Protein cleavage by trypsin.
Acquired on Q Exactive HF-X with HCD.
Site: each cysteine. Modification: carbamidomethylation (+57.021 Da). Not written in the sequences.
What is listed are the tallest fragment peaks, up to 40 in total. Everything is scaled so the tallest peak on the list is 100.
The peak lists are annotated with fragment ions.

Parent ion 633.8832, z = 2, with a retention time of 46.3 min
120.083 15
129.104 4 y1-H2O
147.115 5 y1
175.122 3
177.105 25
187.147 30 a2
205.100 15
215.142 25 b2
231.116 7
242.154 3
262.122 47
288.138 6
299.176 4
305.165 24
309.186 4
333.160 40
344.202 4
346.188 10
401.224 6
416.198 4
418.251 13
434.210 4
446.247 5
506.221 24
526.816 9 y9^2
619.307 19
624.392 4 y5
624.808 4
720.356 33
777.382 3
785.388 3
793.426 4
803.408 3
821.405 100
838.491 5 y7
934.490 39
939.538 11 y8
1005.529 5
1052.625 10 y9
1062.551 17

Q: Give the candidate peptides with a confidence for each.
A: TLLTDVHQVIK (99%)
Probably mixed in: GFGAITTLCGGGR [z=2] - y1 175.122, b2 205.100, b3 262.122, b4 333.160, y4 346.188, b5 446.247, y5 506.221, y6 619.307, y7 720.356, y8 821.405, y9 934.490, y10 1005.529, y11 1062.551